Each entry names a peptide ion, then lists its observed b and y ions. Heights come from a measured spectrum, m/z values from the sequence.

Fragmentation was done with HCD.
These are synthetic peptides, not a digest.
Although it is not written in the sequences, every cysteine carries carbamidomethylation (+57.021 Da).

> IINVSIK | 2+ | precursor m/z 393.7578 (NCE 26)
MZ 560.340 INT 999 (y5),
MZ 673.424 INT 559 (y6),
MZ 347.229 INT 180 (y3),
MZ 227.175 INT 150 (b2),
MZ 446.297 INT 80 (y4),
MZ 260.197 INT 60 (y2),
MZ 147.113 INT 50 (y1),
MZ 337.216 INT 20 (y6^2),
MZ 341.218 INT 20 (b3)

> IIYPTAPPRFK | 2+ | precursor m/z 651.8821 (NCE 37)
MZ 913.525 INT 999 (y8),
MZ 644.388 INT 799 (y5),
MZ 227.175 INT 490 (b2),
MZ 816.473 INT 460 (y7),
MZ 715.425 INT 350 (y6),
MZ 1076.589 INT 250 (y9),
MZ 147.113 INT 230 (y1),
MZ 457.266 INT 220 (y8^2),
MZ 322.698 INT 110 (y5^2),
MZ 547.335 INT 90 (y4),
MZ 358.216 INT 30 (y6^2),
MZ 450.282 INT 30 (y3),
MZ 538.798 INT 30 (y9^2)

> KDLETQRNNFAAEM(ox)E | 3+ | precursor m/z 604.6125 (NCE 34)
MZ 659.331 INT 999 (b11^2),
MZ 148.060 INT 958 (y1),
MZ 694.849 INT 906 (b12^2),
MZ 295.096 INT 700 (y2),
MZ 550.278 INT 587 (b9^2),
MZ 623.812 INT 566 (b10^2),
MZ 759.371 INT 556 (b13^2),
MZ 244.129 INT 257 (b2),
MZ 357.213 INT 82 (b3),
MZ 486.256 INT 82 (b4),
MZ 493.257 INT 72 (b8^2),
MZ 424.138 INT 41 (y3),
MZ 715.362 INT 31 (b6),
MZ 832.888 INT 31 (b14^2),
MZ 1099.549 INT 31 (b9),
MZ 1246.617 INT 31 (b10),
MZ 436.235 INT 21 (b7^2),
MZ 495.176 INT 21 (y4),
MZ 871.463 INT 21 (b7)

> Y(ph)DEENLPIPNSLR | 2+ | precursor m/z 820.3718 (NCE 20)
MZ 796.468 INT 999 (y7),
MZ 586.331 INT 989 (y5),
MZ 844.276 INT 669 (b6),
MZ 1054.413 INT 330 (b8),
MZ 909.552 INT 120 (y8),
MZ 731.192 INT 90 (b5),
MZ 1023.595 INT 90 (y9),
MZ 175.119 INT 30 (y1),
MZ 375.235 INT 30 (y3),
MZ 617.149 INT 30 (b4),
MZ 359.064 INT 20 (b2)

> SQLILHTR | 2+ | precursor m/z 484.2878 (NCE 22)
MZ 752.478 INT 999 (y6),
MZ 216.098 INT 916 (b2),
MZ 526.310 INT 666 (y4),
MZ 639.394 INT 666 (y5),
MZ 329.182 INT 500 (b3),
MZ 376.742 INT 333 (y6^2),
MZ 413.226 INT 333 (y3),
MZ 442.266 INT 250 (b4),
MZ 276.167 INT 83 (y2)

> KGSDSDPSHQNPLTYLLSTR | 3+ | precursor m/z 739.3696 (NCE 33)
MZ 1063.615 INT 999 (y9),
MZ 590.242 INT 619 (b6),
MZ 853.478 INT 619 (y7),
MZ 577.247 INT 549 (b11^2),
MZ 1177.658 INT 340 (y10),
MZ 520.226 INT 330 (b10^2),
MZ 911.385 INT 310 (b9),
MZ 813.934 INT 270 (y14^2),
MZ 752.430 INT 250 (y6),
MZ 175.119 INT 220 (y1),
MZ 774.326 INT 220 (b8),
MZ 589.367 INT 190 (y5),
MZ 966.562 INT 190 (y8),
MZ 1305.716 INT 170 (y11),
MZ 476.283 INT 150 (y4),
MZ 625.773 INT 150 (b12^2),
MZ 682.315 INT 120 (b13^2),
MZ 721.891 INT 110 (y12^2),
MZ 363.199 INT 100 (y3),
MZ 456.196 INT 100 (b9^2),
MZ 532.311 INT 100 (y9^2),
MZ 1044.503 INT 100 (y19^2),
MZ 388.183 INT 60 (b4),
MZ 914.963 INT 50 (y16^2),
MZ 186.124 INT 40 (b2),
MZ 732.839 INT 40 (b14^2),
MZ 276.167 INT 30 (y2)

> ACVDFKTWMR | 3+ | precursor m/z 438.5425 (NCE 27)
MZ 541.776 INT 999 (y8^2),
MZ 492.239 INT 799 (y3),
MZ 593.286 INT 789 (y4),
MZ 621.792 INT 659 (y9^2),
MZ 434.729 INT 649 (y6^2),
MZ 232.075 INT 450 (b2),
MZ 175.119 INT 220 (y1),
MZ 721.381 INT 200 (y5),
MZ 983.477 INT 190 (y7),
MZ 361.194 INT 150 (y5^2),
MZ 868.450 INT 130 (y6),
MZ 306.159 INT 60 (y2),
MZ 297.147 INT 20 (y4^2)

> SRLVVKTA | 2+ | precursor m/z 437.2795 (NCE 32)
MZ 683.456 INT 999 (b6),
MZ 555.361 INT 769 (b5),
MZ 191.103 INT 500 (y2),
MZ 392.756 INT 500 (b7^2),
MZ 456.293 INT 320 (b4),
MZ 319.198 INT 70 (y3),
MZ 244.140 INT 60 (b2),
MZ 357.224 INT 50 (b3),
MZ 342.232 INT 20 (b6^2),
MZ 418.266 INT 20 (y4),
MZ 517.334 INT 20 (y5)